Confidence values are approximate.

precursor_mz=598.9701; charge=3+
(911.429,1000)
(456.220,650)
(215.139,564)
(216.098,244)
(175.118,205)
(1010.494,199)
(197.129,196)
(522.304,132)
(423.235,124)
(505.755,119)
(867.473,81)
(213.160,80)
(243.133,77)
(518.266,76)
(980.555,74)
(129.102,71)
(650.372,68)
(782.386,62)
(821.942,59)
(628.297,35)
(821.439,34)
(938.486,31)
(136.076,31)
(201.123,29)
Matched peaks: y1 (175.12), y5 (628.30), y7 (911.43), y7++ (456.22), y8 (1010.49), y8++ (505.76), b2 (243.13), a2 (215.14), int VP (197.13), int SL (201.12), int LV (213.16)
Best candidate: ELADGSLVVPWNHAMR [90%]
Elemental formula: C79H123N23O23S
Calculated mass: 1793.8883 Da
Error: +0.1 ppm
Share of listed intensity explained: 74%
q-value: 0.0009
Source protein: HTH-type transcriptional regulator TrpI (PP_5259, Q88CC2)
Location: 249-264
Stretches of unproven order: E1-L2, A3-V8, P10-W11, N12-M15

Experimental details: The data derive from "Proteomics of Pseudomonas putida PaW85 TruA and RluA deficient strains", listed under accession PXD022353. Biological source: Pseudomonas putida KT2440. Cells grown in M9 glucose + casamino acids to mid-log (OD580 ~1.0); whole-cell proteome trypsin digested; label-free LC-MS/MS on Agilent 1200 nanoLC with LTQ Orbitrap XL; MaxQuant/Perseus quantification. Sample conditions: strain: PaW85 (KT2440 isogenic); material: whole cells; genotype: rluA deletion; medium: M9 glucose + casamino acids; time: mid-log phase. Enzymatic digestion was performed using trypsin. The spectra were recorded on LTQ Orbitrap XL.